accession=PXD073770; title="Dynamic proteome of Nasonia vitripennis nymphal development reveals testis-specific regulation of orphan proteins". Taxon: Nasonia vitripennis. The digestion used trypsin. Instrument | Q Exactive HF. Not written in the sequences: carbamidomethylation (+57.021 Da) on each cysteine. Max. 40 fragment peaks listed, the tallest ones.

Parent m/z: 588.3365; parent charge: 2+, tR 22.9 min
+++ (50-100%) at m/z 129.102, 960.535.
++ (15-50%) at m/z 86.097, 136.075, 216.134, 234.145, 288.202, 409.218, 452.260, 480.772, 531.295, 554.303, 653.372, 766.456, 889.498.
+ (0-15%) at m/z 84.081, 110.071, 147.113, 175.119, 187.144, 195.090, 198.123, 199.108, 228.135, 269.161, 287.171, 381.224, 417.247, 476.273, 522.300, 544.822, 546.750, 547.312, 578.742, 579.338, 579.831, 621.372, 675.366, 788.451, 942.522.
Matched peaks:
ion	m/z
y1	147.113
y2	234.145
y4	476.273
y5	547.312
y6	675.366
y7	788.451
y8	889.498
y9	960.535
y9^2	480.772
y10^2	544.822
b2	216.134
b3	287.171
b9	942.522
y1-H2O	129.102
b2-H2O	198.123
b2-NH3	199.108
b3-H2O	269.161
Imm-K-NH3	84.081
Imm-L/I	86.097
Proposed peptide: SKATIQALESK
Confidence: high
Modifications: none | Monoisotopic mass: 1174.6558 Da | Bond coverage: 9 of 10 | Neutral mass: 1174.658 Da
Looks chimeric with: ITGHLVHELR, charge 2, m/z 587.84; its peaks: y1 175.119, y2 288.202, b4 409.218, y3 417.247, b5 522.300, y4 554.303, b6 621.372, y5 653.372, y6 766.456